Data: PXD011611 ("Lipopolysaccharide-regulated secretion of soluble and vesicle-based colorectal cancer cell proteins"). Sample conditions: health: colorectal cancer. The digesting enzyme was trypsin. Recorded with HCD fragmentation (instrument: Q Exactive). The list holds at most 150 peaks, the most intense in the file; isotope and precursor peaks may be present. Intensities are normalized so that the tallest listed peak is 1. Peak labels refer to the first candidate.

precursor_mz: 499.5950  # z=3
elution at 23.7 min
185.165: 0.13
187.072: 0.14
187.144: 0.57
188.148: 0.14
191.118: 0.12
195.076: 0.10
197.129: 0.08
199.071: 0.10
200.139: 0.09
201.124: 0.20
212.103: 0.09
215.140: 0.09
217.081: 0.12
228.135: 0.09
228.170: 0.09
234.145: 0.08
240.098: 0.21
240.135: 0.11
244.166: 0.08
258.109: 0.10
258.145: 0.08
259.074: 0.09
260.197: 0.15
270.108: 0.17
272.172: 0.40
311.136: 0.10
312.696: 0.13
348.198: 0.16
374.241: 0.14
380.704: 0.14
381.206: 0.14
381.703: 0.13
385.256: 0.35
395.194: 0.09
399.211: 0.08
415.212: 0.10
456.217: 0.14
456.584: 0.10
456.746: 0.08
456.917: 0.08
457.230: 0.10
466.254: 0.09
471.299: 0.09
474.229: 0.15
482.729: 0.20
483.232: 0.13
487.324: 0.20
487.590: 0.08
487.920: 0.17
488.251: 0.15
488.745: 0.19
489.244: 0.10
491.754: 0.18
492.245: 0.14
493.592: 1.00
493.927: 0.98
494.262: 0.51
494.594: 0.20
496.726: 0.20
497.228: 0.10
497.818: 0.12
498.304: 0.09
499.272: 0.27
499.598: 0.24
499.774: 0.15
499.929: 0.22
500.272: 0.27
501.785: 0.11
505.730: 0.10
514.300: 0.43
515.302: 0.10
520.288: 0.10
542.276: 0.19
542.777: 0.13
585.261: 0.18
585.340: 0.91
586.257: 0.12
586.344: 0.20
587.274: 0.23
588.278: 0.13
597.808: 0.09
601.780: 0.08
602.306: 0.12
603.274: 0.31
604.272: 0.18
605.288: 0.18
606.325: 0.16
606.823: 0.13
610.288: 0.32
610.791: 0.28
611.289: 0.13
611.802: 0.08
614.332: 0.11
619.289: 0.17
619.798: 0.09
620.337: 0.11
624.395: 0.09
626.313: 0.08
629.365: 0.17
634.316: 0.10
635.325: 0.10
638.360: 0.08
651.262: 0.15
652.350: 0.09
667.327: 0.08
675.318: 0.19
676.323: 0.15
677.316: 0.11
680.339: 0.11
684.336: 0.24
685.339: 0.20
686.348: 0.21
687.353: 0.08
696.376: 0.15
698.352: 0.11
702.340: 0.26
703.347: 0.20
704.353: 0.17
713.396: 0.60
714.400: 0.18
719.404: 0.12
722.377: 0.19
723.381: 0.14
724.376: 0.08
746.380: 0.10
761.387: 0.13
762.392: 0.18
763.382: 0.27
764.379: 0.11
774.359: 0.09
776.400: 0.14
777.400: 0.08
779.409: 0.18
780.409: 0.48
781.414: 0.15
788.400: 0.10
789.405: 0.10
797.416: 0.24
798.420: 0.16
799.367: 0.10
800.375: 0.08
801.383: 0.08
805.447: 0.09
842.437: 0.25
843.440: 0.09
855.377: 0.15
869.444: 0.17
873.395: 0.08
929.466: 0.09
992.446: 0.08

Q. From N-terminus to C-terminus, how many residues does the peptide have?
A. Number of residues: 13.

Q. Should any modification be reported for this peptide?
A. Negative.

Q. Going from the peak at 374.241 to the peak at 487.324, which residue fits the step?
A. A residue mass of 113.084, that of leucine or isoleucine (L/I), matches the observed gap of 113.083.

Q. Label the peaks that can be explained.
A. 493.592 is p-H2O+++; 493.927 is p-H2O+++ isotope; 494.262 is p-H2O+++ 2nd isotope; 610.288 is b11-H2O++; 610.791 is b11-H2O++ isotope; 499.598 is p+++; 499.929 is p+++ isotope; 494.594 is p-H2O+++ 3rd isotope; 487.324 is y4; 496.726 is b9-H2O++; 542.276 is y9++; 491.754 is y8++; 619.289 is b11++; 606.325 is y10++; 260.197 is y2; 187.072 is b2; 374.241 is y3; 312.696 is y5++; 606.823 is y10++ isotope; 611.289 is b11-H2O++ 2nd isotope; 542.777 is y9++ isotope; 456.584 is y12+++; 505.730 is b9++; 497.228 is b9-H2O++ isotope; 597.808 is y10-NH3++; 667.327 is b12-NH3++; 456.917 is y12+++ isotope; 992.446 is b9-H2O; 258.145 is b5++; 244.166 is y4++; 873.395 is b8; 626.313 is b6-H2O

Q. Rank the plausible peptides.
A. {"EGVKTENDHINLK": "99%"}